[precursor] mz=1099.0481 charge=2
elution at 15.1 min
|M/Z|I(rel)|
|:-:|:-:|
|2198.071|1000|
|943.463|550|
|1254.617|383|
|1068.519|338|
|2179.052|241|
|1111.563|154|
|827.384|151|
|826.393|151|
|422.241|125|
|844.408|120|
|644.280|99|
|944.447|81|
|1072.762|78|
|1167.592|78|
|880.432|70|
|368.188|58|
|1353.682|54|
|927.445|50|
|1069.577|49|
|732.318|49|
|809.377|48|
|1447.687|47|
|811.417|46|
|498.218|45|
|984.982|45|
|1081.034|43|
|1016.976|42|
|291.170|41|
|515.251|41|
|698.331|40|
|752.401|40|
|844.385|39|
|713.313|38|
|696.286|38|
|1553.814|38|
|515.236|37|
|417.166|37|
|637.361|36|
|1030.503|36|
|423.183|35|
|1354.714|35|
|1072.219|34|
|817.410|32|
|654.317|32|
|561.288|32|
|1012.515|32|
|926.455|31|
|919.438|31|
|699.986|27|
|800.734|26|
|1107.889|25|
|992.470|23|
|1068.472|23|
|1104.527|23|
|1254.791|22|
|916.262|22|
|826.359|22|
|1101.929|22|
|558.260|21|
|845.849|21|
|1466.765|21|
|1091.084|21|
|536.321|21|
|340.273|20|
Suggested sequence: [Carbamidomethyl]-GLSAEESLVSVSTEDTLFQK [35%]; alternatively none of these [65%]
Ions assigned: y3 (422.241); y7 (880.432); y9 (1068.519); y10 (1167.592); y11 (1254.617); y12 (1353.682); y13 (1466.765); y14 (1553.814); b5 (515.251); b6 (644.280); b8 (844.408); b9 (943.463); b10 (1030.503); b4-H2O (368.188); b7-H2O (713.313); b8-H2O (826.393); b10-H2O (1012.515); b11-H2O (1111.563)

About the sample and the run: Source species: Mus musculus. Sample conditions: method: nanoLC-MS/MS, timsTOF Pro. Protein digestion was performed with trypsin.